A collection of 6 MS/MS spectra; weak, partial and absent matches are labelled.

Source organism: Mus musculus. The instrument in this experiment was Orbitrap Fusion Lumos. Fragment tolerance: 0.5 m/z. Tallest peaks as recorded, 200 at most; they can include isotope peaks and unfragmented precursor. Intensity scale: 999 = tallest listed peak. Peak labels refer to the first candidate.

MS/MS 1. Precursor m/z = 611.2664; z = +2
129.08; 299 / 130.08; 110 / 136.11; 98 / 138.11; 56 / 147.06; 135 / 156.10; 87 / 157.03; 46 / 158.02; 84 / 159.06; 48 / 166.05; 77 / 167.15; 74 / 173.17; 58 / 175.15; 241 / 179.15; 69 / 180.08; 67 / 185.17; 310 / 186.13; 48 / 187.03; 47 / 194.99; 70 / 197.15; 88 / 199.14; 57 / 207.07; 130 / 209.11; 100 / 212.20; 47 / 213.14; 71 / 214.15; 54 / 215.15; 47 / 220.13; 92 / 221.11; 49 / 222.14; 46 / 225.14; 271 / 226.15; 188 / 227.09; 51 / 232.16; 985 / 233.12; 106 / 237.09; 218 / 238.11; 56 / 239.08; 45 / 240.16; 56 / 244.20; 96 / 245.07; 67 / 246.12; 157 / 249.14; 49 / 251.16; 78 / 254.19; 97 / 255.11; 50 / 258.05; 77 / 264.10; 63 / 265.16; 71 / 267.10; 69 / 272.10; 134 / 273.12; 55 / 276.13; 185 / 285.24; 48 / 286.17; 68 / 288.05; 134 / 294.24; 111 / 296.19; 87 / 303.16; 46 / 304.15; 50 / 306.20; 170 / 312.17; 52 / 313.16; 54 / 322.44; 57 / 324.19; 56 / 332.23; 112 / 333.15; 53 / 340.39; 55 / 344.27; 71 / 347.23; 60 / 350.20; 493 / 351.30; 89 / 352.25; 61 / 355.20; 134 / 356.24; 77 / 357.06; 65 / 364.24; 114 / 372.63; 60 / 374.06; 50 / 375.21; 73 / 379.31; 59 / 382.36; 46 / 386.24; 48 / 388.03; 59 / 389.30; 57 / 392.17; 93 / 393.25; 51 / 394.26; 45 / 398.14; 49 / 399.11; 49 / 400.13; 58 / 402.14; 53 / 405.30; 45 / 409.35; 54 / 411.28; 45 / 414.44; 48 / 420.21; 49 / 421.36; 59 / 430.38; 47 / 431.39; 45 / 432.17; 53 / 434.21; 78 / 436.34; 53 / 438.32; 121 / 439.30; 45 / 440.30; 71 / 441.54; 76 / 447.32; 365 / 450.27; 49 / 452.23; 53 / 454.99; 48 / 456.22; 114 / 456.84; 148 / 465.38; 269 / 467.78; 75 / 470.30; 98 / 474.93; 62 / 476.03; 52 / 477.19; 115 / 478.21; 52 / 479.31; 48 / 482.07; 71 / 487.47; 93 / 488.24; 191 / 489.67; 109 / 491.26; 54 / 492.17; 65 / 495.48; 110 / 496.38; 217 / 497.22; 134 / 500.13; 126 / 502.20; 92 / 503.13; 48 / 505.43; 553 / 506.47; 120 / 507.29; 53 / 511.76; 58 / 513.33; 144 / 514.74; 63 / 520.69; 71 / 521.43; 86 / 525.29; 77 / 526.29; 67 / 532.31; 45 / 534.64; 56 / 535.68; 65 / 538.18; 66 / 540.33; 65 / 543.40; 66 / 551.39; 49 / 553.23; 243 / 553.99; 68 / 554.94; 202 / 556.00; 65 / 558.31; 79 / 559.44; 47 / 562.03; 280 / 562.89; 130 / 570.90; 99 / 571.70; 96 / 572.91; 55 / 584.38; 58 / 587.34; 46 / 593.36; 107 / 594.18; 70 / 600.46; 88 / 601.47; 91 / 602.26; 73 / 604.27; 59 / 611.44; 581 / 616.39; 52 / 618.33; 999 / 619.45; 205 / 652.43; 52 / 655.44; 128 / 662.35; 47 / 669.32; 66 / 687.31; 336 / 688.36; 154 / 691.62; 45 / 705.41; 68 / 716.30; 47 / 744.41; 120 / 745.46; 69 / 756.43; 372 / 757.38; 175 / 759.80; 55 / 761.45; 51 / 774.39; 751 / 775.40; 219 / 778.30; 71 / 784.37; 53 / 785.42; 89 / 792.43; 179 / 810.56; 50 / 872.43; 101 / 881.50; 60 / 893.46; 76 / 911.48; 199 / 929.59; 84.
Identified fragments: 175.15 [y1+], 185.17 [a2+], 213.14 [b2+], 232.16 [y2+], 332.23 [b3-H2O+], 347.23 [y3+], 350.20 [b3+], 351.30 [b3+ iso1], 434.21 [y4+], 505.43 [y9++], 521.43 [y5+], 554.94 [y10++], 604.27 [b5+], 618.33 [y6+], 619.45 [y6+ iso1], 687.31 [y7-H3PO4+], 688.36 [y7-H3PO4+ iso1], 774.39 [y8-H3PO4+], 775.40 [y8-H3PO4+ iso1], 785.42 [y7+], 872.43 [y8+], 911.48 [y9-H3PO4+]
Best hit: IVHSS[Phospho]PSSDGR
Assignment confidence: very likely
Alternative assignments: IVHS[Phospho]SPSSDGR (long shot)
Error: -0.4 ppm; Bond coverage: 10 of 10; Taxon: Mus musculus

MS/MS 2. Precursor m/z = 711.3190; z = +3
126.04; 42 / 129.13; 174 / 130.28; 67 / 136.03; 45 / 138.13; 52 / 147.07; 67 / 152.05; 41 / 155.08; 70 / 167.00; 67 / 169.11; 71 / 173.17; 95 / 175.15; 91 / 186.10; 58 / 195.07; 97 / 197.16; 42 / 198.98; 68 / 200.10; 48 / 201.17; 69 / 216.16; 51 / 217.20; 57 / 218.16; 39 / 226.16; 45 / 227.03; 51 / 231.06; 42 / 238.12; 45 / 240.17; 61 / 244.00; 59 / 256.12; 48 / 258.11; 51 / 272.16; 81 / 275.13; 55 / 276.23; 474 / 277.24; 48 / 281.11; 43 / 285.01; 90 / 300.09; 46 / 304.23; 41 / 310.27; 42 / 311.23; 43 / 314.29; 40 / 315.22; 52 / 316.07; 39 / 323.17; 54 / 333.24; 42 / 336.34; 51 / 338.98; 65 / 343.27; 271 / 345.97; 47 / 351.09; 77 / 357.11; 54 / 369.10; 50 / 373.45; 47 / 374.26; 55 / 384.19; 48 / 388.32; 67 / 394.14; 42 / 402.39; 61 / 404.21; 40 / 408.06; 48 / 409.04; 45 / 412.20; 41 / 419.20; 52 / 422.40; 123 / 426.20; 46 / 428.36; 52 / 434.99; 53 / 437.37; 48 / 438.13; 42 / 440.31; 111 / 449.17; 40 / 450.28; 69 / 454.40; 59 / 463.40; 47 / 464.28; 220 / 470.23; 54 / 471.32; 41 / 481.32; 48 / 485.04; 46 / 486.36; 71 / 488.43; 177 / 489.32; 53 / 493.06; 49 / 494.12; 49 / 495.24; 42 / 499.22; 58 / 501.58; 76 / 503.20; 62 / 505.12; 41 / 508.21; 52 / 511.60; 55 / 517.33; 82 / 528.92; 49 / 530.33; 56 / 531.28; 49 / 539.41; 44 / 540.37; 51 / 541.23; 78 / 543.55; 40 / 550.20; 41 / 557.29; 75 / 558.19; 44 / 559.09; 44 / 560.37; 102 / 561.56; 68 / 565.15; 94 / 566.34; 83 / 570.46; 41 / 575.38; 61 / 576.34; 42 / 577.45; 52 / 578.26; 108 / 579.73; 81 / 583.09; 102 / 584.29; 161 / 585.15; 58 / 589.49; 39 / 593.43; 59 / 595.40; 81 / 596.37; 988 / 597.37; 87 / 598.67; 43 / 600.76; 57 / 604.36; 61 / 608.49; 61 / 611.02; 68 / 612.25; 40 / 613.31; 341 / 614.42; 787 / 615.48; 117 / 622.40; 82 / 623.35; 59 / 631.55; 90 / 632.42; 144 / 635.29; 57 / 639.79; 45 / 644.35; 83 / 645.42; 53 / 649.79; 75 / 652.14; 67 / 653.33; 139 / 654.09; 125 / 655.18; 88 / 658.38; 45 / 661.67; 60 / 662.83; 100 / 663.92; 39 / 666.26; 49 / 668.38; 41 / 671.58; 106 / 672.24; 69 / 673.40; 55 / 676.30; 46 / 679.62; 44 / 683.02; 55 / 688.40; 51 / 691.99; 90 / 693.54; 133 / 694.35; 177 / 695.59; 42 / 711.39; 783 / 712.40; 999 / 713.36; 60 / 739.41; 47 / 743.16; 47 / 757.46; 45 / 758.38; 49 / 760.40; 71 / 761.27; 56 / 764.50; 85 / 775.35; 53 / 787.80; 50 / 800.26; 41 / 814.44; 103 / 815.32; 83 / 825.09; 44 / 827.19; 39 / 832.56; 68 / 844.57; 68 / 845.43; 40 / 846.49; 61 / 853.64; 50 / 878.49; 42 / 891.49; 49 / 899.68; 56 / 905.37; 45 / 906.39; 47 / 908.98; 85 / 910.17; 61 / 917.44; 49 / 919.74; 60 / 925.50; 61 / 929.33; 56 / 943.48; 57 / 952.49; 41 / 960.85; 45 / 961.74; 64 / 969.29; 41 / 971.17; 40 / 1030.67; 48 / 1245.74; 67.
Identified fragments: 173.17 [a2+], 175.15 [y1+], 201.17 [b2+], 276.23 [y2+], 488.43 [y4+ or y14-H2O+++], 557.29 [y5-H3PO4+], 565.15 [y10++], 691.99 [y14-H3PO4++], 757.46 [y7-H3PO4+], 846.49 [b8+], 943.48 [y9-H3PO4+]
Best hit: LSQSVHHGASSEGSLS[Phospho]PDTR
Assignment confidence: toss-up
Alternative assignments: LSQSVHHGASS[Phospho]EGSLSPDTR (long shot); LSQSVHHGAS[Phospho]SEGSLSPDTR (long shot); LSQSVHHGASSEGS[Phospho]LSPDTR (long shot)
Taxon: Mus musculus

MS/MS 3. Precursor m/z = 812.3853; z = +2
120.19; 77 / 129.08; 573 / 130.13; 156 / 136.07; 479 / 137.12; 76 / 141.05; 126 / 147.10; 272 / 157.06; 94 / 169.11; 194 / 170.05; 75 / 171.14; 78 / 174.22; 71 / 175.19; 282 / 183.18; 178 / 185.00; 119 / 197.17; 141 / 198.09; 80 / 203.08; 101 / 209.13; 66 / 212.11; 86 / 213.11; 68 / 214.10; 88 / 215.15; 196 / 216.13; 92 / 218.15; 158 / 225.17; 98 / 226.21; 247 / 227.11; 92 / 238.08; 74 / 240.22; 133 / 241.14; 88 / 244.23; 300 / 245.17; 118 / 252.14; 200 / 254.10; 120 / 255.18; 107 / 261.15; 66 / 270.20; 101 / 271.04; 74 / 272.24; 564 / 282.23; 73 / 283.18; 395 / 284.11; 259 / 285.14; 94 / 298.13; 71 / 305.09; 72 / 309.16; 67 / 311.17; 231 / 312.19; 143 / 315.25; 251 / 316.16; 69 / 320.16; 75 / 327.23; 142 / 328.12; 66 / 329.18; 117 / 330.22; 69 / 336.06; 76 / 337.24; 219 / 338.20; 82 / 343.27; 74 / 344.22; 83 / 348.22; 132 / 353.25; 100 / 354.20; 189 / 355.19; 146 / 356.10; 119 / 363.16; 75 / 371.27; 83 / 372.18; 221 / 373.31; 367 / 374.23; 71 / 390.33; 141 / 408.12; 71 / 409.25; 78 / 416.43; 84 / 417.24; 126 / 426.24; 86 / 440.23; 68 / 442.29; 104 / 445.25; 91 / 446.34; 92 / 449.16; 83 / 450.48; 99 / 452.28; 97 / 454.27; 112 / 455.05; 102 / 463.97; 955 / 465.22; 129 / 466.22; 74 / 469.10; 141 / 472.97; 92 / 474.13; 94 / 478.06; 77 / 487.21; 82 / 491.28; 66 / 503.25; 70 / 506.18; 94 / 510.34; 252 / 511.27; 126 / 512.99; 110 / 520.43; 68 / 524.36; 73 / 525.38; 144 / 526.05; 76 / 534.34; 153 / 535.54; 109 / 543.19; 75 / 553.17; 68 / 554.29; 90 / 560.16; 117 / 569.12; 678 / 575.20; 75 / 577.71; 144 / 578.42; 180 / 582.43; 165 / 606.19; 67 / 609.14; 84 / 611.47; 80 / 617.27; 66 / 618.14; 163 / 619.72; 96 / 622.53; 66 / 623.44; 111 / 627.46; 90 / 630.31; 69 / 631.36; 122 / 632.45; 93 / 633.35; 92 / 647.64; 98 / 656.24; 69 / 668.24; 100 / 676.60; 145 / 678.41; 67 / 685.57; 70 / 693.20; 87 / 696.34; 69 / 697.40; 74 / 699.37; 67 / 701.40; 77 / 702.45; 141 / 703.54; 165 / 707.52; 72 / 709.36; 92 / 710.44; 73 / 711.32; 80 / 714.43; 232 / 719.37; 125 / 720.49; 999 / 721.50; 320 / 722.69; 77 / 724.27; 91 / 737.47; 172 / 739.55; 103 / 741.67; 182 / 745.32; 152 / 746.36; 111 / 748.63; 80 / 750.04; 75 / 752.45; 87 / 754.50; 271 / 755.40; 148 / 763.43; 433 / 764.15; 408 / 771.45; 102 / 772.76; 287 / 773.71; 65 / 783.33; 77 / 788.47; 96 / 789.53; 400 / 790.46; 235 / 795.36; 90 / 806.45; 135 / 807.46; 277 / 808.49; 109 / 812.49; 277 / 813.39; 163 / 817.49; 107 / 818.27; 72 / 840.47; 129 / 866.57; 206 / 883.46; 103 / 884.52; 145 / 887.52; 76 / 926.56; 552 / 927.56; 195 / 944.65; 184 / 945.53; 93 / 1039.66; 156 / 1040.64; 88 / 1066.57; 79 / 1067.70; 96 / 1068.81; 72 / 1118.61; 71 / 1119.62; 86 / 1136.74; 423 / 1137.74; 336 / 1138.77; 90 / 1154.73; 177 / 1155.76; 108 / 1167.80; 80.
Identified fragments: 147.10 [a2+], 175.19 [y1+ or b2+], 214.10 [b3-H2O+], 261.15 [a4+], 272.24 [y2+], 372.18 [b5-H2O+], 373.31 [y3+], 374.23 [y3+ iso1], 463.97 [y8-H3PO4++], 487.21 [b6+], 510.34 [y4+], 569.12 [y10-H3PO4++ or y9++], 623.44 [y5+], 702.45 [y6-H2O+], 719.37 [b8-H2O+], 720.49 [y6+], 721.50 [y6+ iso1], 737.47 [b8+], 763.43 [precursor-H3PO4++], 789.53 [y7-H3PO4+], 790.46 [y7-H3PO4+ iso1], 806.45 [b9-H3PO4+], 887.52 [y7+], 926.56 [y8-H3PO4+], 927.56 [y8-H3PO4+ iso1], 1039.66 [y9-H3PO4+], 1040.64 [y9-H3PO4+ iso1], 1119.62 [y9-H2O+], 1136.74 [y10-H3PO4+]
Best hit: SSGGTPLHS[Phospho]PLHTPR
Assignment confidence: toss-up
Alternative assignments: SSGGT[Phospho]PLHSPLHTPR (toss-up); S[Phospho]SGGTPLHSPLHTPR (long shot)
Taxon: Mus musculus

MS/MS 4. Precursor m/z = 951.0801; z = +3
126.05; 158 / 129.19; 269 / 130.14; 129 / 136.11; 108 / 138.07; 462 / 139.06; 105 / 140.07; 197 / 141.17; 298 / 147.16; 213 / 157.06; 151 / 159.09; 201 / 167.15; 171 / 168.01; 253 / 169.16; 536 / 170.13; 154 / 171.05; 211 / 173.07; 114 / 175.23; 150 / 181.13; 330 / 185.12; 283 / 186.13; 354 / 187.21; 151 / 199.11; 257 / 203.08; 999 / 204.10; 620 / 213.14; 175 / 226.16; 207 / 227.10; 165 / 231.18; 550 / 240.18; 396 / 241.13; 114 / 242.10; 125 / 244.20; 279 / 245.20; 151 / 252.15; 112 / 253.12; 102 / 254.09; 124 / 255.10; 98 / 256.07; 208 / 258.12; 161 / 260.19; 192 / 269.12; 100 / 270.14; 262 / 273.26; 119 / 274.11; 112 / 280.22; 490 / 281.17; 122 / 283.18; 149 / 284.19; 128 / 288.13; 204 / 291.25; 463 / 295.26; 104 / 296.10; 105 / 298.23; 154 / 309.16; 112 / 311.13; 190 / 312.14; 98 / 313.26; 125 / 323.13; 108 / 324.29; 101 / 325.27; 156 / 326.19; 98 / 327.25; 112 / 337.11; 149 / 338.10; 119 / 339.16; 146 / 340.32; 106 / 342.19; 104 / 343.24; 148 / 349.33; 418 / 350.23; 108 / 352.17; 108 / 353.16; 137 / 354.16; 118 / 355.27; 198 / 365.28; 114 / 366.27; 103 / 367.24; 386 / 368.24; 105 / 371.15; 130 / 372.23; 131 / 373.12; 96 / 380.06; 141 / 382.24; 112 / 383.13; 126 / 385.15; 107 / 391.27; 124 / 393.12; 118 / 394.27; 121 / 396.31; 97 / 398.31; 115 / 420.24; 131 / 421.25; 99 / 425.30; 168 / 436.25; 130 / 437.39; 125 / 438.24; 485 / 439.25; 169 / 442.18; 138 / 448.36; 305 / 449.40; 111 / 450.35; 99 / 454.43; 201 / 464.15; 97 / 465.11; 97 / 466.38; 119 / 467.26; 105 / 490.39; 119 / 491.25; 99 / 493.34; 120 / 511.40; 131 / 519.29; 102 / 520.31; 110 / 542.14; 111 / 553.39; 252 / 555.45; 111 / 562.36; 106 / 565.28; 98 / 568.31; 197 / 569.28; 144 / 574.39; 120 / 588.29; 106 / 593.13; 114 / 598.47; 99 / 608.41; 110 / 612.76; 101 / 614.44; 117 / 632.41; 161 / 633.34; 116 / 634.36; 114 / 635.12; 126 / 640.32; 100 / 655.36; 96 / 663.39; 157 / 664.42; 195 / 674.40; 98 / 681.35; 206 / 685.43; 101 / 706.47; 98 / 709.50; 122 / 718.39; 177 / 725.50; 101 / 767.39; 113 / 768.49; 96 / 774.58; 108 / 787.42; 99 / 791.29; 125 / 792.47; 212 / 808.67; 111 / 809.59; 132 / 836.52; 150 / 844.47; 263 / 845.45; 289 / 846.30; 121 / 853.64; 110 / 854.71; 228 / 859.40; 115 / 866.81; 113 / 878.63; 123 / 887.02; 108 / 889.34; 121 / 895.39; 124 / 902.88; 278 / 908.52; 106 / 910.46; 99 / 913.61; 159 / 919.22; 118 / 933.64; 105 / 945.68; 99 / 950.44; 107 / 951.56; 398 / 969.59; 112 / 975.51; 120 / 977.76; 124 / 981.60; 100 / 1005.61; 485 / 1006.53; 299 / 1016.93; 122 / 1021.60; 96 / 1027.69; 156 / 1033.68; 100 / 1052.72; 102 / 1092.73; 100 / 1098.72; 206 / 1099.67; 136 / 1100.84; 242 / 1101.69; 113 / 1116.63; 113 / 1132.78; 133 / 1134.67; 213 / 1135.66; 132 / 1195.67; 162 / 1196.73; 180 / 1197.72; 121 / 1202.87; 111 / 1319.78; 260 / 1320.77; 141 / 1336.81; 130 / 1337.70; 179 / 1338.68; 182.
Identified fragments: 129.19 [y1-H2O+], 147.16 [y1+], 186.13 [y2-H2O+], 203.08 [a2+], 213.14 [b2-H2O+], 231.18 [b2+], 260.19 [a3+], 270.14 [b3-H2O+], 288.13 [b3+], 291.25 [y3+], 438.24 [y4+], 439.25 [y4+ iso1], 553.39 [y5+], 640.32 [b7-H2O+], 681.35 [y6+], 859.40 [b16++], 908.52 [y8+], 1005.61 [y9+], 1006.53 [y9+ iso1], 1134.67 [y10+], 1135.66 [y10+ iso1]
Best hit: TEGDSPAAALS[Phospho]PQM[Oxidation]HQEPVQQDFSGK
Assignment confidence: likely
Alternative assignments: TEGDS[Phospho]PAAALSPQM[Oxidation]HQEPVQQDFSGK (long shot)
Taxon: Mus musculus

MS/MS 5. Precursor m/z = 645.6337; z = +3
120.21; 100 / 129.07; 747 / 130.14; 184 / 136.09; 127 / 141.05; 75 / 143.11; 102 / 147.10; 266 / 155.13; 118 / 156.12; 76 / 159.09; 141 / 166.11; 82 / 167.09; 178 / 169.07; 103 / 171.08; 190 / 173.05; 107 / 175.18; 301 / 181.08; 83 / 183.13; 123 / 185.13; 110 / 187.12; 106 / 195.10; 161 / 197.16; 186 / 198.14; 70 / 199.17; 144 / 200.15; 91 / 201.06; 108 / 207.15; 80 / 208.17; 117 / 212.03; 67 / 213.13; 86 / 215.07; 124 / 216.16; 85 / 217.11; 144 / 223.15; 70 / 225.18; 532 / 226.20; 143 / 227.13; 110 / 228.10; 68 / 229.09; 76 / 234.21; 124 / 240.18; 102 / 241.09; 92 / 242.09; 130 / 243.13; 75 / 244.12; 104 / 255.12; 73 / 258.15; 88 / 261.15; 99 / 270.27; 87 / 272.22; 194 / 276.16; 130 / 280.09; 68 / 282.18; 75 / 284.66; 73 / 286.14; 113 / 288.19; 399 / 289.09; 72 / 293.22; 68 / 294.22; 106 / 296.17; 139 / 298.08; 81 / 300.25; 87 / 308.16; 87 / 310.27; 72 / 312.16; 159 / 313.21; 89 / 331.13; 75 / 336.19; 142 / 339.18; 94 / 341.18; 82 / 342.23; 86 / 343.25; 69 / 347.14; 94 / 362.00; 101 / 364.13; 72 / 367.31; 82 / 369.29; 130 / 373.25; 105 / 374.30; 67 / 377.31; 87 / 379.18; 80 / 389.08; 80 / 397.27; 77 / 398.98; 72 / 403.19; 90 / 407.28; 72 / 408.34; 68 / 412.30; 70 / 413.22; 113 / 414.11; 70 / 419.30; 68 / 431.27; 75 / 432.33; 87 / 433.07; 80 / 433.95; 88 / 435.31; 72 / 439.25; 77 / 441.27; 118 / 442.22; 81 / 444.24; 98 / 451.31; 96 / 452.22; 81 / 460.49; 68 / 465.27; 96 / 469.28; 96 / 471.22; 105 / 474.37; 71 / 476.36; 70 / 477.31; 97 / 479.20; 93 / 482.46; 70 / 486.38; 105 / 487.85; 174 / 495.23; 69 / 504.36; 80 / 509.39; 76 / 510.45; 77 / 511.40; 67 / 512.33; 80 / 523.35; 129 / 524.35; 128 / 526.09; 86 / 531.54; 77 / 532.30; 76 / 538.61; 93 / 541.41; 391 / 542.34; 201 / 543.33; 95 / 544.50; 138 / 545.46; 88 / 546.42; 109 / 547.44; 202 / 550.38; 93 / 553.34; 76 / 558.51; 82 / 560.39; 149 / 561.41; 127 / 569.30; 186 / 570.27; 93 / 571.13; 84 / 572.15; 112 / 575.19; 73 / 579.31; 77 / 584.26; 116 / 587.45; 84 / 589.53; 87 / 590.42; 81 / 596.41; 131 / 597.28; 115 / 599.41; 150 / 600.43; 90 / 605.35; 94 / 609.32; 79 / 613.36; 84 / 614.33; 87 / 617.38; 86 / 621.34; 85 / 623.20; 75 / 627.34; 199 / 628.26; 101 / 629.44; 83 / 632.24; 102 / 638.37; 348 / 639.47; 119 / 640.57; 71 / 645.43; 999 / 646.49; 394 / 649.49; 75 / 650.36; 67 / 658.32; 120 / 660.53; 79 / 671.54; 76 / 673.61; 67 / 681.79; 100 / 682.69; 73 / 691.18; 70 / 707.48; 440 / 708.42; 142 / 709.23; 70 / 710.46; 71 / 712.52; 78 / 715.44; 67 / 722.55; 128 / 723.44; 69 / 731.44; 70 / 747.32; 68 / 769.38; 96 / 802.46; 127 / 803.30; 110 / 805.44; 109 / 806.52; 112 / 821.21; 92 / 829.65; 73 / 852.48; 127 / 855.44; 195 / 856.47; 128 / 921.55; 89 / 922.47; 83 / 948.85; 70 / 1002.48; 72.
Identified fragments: 120.21 [imm(F)], 147.10 [y1+], 197.16 [a2+], 225.18 [b2+], 234.21 [y2+], 312.16 [b3+], 441.27 [b4+], 541.41 [y5+], 627.34 [b6+], 628.26 [b6+ iso1], 707.48 [y7-H3PO4+], 708.42 [y6+], 709.23 [y6+ iso1], 805.44 [y7+], 855.44 [b8+], 856.47 [b8+ iso1], 1002.48 [b9+]
Best hit: SHSEEGLDFKPS[Phospho]PPLSK
Assignment confidence: near certain
Error: -1.6 ppm; Bond coverage: 11 of 16; Taxon: Mus musculus

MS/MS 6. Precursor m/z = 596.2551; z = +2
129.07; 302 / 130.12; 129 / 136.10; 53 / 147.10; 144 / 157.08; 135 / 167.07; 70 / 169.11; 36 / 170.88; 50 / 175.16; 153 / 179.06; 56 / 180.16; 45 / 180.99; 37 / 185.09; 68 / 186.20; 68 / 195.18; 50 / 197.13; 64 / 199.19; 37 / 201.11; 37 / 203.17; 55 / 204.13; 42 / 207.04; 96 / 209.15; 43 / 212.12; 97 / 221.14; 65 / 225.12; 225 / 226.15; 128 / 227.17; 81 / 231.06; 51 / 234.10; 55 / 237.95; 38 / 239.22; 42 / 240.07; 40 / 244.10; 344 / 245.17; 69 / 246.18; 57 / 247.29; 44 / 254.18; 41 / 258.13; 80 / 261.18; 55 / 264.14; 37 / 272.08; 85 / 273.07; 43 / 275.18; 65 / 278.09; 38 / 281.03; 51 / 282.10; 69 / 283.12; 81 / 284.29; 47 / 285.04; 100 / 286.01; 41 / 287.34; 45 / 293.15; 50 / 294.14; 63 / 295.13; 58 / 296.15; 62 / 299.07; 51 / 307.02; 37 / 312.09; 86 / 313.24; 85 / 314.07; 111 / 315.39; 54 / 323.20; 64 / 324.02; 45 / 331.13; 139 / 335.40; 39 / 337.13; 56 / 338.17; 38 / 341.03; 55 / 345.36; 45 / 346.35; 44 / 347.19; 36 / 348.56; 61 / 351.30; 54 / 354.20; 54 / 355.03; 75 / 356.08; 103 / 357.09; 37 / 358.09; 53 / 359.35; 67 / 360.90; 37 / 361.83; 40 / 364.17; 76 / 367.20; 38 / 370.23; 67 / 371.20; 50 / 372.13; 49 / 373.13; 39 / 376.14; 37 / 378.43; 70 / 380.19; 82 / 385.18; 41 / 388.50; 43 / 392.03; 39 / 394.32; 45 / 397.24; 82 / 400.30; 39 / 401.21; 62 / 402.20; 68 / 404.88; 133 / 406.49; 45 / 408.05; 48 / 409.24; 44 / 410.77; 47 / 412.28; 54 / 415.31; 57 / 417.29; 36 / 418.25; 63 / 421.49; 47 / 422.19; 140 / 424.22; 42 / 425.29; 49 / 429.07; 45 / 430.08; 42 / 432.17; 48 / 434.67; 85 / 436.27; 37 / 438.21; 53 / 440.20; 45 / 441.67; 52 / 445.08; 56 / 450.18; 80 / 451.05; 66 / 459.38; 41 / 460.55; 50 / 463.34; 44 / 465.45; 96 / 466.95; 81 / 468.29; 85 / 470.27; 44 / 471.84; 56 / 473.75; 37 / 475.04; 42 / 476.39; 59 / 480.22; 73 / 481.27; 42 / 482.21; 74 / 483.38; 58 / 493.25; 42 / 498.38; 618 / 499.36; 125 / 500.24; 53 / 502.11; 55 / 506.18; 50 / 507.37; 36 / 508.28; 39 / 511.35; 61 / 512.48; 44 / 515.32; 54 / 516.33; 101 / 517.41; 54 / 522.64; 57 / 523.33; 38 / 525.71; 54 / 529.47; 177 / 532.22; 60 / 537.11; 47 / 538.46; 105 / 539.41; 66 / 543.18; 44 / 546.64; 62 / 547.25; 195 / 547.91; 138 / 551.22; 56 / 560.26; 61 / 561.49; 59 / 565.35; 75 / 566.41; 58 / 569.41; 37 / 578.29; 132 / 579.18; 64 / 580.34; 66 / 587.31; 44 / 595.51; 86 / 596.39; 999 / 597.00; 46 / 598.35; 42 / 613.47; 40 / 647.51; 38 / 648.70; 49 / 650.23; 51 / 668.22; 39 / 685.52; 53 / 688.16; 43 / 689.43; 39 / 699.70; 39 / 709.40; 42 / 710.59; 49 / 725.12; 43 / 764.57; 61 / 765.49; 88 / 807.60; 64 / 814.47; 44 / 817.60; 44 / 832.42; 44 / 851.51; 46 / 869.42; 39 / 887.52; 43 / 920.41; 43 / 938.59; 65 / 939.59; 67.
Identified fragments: 129.07 [y1-H2O+], 147.10 [y1+], 197.13 [a2+], 207.04 [b2-H2O+], 225.12 [b2+], 244.10 [y2+], 294.14 [b3-H2O+], 312.09 [b3+], 331.13 [y3+], 432.17 [y4+], 547.25 [precursor-H3PO4++], 598.35 [y6-H3PO4+], 869.42 [y9-H3PO4+]
Best hit: HSSPSS[Phospho]PTSPK
Assignment confidence: likely
Alternative assignments: HSSPS[Phospho]SPTSPK (long shot)
Taxon: Mus musculus